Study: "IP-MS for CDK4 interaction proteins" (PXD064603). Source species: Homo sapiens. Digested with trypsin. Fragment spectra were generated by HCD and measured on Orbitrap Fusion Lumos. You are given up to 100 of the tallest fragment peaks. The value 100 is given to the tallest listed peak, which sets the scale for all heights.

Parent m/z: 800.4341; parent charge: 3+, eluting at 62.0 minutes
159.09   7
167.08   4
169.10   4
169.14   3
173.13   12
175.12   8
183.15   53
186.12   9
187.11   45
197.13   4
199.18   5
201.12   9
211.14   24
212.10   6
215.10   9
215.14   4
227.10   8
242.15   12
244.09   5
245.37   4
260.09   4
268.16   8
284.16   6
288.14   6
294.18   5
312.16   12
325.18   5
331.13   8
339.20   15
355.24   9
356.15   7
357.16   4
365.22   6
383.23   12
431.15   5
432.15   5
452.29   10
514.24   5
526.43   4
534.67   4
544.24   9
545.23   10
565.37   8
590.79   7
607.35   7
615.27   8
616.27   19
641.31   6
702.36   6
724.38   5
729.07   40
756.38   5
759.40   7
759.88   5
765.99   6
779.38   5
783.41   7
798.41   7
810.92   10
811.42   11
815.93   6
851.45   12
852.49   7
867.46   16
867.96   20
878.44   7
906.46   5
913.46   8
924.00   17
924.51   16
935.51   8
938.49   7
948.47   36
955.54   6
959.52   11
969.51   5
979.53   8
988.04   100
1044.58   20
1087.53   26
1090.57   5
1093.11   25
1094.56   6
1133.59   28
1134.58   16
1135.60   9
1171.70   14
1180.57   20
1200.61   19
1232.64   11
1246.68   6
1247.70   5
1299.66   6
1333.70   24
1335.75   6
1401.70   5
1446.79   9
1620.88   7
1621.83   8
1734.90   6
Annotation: 294.18 = y2 | 365.22 = y3 | 607.35 = y5 | 948.47 = y8 | 1133.59 = y10 | 1232.64 = y11 | 1333.70 = y12 | 1446.79 = y13 | 810.92 = y14^2+ | 867.46 = y15^2+ | 924.00 = y16^2+ | 959.52 = y17^2+ | 988.04 = y18^2+ | 1044.58 = y19^2+ | 1093.11 = y20^2+ | 729.07 = y20^3+ | 215.10 = b2 | 312.16 = b3 | 935.51 = b9-H2O | 187.11 = a2 | 284.16 = a3 | 242.15 = internal IGA | 268.16 = internal PIG | 339.20 = internal PIGA | 355.24 = internal IGAI | 452.29 = internal PIGAI | 565.37 = internal PIGAII | 811.42 = y14^2+ iso1 | 867.96 = y15^2+ iso1
Rank 1: DVPIGAIIC(+71.04)ITVGKPEDIEAFK, strong
Modifications: propionamide on C9 | Calculated monoisotopic mass: 2398.2818 Da | Mass error: -0.5 ppm | Backbone bonds with an ion: 15 of 21 | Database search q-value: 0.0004 | Species: Homo sapiens | Precursor neutral mass: 2398.280 Da | Order taken from the database: D1-V2, G13-K14, P15-D17, I18-E19, F21-K22